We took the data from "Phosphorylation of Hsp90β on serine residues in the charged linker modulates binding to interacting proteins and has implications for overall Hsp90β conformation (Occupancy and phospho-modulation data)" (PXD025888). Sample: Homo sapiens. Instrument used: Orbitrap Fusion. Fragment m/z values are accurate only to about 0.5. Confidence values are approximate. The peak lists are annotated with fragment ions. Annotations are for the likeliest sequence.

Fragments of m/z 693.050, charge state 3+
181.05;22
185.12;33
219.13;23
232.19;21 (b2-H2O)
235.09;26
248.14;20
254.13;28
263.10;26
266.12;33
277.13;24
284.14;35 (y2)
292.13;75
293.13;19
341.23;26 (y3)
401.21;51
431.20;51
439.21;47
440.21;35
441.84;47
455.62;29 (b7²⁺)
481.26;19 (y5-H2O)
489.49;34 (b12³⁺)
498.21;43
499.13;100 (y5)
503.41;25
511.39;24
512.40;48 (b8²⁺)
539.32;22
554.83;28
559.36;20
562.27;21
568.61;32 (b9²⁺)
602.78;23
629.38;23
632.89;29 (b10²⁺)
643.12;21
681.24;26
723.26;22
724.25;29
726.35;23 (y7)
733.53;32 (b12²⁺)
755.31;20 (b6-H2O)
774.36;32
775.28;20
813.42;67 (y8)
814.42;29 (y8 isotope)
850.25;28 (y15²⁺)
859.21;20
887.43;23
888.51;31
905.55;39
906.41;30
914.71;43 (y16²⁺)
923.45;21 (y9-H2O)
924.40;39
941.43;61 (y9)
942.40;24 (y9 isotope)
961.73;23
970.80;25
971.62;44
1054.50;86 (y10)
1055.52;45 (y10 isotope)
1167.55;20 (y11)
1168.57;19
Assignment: K[+8.0142]LEEK[+8.0142]EHLLQSNIGTGEK[+8.0142]
P(correct): 0.99
Chemical formula: C70[13C]18H149N19[15N]6O31
Calculated mass: 2076.1277 Da
Intensity explained: 41%
Bond coverage: 11 of 17
Protein match: E3 ubiquitin-protein ligase BRE1A (RNF20, Q5VTR2)
Location: 804-821
Protein's organism: Homo sapiens
Neutral mass: 2076.128 Da
Stretches of unproven order: K1-L2, E4-H7, G14-T15, E17-K18